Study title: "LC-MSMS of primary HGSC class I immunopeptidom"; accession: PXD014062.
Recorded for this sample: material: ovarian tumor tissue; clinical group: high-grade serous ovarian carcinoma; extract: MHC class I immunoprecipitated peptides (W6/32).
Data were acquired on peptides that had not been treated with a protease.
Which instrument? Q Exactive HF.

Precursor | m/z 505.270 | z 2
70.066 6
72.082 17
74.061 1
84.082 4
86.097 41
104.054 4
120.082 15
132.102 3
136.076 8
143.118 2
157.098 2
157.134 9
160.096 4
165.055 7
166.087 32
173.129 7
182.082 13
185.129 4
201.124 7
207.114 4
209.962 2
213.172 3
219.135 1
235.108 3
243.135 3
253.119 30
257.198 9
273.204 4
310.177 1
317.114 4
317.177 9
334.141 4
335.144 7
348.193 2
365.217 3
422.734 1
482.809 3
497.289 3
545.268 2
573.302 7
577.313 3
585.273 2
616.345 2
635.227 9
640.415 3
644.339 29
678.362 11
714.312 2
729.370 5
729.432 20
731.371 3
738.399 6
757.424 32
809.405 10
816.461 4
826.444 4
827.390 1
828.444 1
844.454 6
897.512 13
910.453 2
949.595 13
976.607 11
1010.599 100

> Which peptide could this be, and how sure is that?
VSRTEAISF, probability 0.99

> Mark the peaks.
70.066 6 unassigned
72.082 17 Imm-V
74.061 1 Imm-T
84.082 4 unassigned
86.097 41 Imm-L/I
104.054 4 unassigned
120.082 15 Imm-F
132.102 3 unassigned
136.076 8 unassigned
143.118 2 unassigned
157.098 2 unassigned
157.134 9 unassigned
160.096 4 unassigned
165.055 7 unassigned
166.087 32 y1
173.129 7 unassigned
182.082 13 unassigned
185.129 4 unassigned
201.124 7 unassigned
207.114 4 unassigned
209.962 2 unassigned
213.172 3 unassigned
219.135 1 unassigned
235.108 3 y2-18
243.135 3 unassigned
253.119 30 y2
257.198 9 unassigned
273.204 4 unassigned
310.177 1 unassigned
317.114 4 unassigned
317.177 9 unassigned
334.141 4 unassigned
335.144 7 unassigned
348.193 2 y3-18
365.217 3 unassigned
422.734 1 b8^2+
482.809 3 unassigned
497.289 3 unassigned
545.268 2 unassigned
573.302 7 b5
577.313 3 unassigned
585.273 2 unassigned
616.345 2 a6
635.227 9 unassigned
640.415 3 unassigned
644.339 29 b6
678.362 11 unassigned
714.312 2 unassigned
729.370 5 unassigned
729.432 20 a7
731.371 3 unassigned
738.399 6 unassigned
757.424 32 b7
809.405 10 unassigned
816.461 4 a8
826.444 4 b8-18
827.390 1 unassigned
828.444 1 unassigned
844.454 6 b8
897.512 13 unassigned
910.453 2 unassigned
949.595 13 unassigned
976.607 11 unassigned
1010.599 100 unassigned